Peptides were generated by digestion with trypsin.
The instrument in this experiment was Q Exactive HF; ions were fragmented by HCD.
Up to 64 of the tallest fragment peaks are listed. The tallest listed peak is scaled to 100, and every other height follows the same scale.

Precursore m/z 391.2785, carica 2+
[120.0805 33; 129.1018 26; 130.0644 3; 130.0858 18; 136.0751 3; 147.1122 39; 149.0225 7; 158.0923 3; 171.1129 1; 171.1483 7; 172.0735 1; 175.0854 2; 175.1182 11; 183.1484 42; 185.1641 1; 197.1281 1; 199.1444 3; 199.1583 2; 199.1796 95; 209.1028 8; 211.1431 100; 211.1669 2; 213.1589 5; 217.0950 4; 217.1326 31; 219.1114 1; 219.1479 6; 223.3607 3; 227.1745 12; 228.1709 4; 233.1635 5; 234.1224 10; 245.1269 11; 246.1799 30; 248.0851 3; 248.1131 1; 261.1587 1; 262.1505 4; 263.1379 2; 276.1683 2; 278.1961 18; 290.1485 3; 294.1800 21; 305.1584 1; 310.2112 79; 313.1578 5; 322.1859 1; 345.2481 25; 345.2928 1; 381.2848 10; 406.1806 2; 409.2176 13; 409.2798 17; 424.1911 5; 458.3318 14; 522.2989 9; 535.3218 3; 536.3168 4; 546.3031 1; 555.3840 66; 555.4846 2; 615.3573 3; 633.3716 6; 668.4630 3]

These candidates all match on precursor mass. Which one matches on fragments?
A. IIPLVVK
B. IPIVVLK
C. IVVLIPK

Select A (IIPLVVK). Matching b and y ions: 8 for A, 4 for B and 3 for C.

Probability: 95%
Ion assignments:
ion	m/z
y1	147.1122
y2	246.1799
y3	345.2481
y4	458.3318
y5	555.3840
y5(2+)	278.1961
y6	668.4630
b2	227.1745
y1-18	129.1018
y1-17	130.0858
y2-18	228.1709
a2	199.1796
int(PLV)	310.2112
int(PLVV)	409.2798